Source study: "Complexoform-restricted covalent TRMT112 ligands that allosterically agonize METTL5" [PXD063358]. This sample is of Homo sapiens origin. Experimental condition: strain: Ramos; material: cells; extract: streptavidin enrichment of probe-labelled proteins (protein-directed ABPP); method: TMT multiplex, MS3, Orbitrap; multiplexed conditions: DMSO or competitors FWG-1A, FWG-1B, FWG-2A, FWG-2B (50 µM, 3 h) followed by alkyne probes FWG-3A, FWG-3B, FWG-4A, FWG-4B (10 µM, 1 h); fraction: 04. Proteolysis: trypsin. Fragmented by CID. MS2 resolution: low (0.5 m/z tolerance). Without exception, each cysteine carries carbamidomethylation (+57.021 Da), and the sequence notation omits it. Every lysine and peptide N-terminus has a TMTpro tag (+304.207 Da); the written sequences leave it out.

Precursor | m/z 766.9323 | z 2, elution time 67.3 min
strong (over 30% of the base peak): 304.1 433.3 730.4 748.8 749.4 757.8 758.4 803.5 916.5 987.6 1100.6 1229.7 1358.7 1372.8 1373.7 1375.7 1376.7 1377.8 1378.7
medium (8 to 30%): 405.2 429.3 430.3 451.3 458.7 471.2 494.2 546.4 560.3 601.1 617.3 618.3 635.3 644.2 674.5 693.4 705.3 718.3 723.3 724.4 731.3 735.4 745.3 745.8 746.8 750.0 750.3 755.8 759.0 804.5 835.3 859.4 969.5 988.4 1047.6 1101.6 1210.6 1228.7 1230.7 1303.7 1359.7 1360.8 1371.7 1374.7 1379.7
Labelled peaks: [(304.1, "y2"), (617.3, "y5"), (730.4, "y6"), (859.4, "y7"), (430.3, "y7^2"), (494.2, "y8^2"), (1100.6, "y9"), (546.4, "b2"), (674.5, "b3"), (803.5, "b4"), (916.5, "b5"), (1229.7, "b8"), (1358.7, "b9"), (405.2, "a1"), (433.3, "b1 or y3"), (969.5, "y8-18 or b6-18"), (987.6, "y8 or b6"), (757.8, "precursor-18^2"), (731.3, "y6 13C"), (804.5, "b4 13C"), (1101.6, "y9 13C"), (1230.7, "b8 13C"), (1359.7, "b9 13C")]
Possible sequences:
* QLQELALEER	very high, 99%
Modified residues: only the fixed ones; Calculated monoisotopic mass: 1531.8531 Da; Precursor mass error: -2.0 ppm; Matched intensity: 45%; Bond coverage: 7 of 9; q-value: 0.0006; Measured neutral mass: 1531.850 Da; Order not shown by the fragments: A6-E8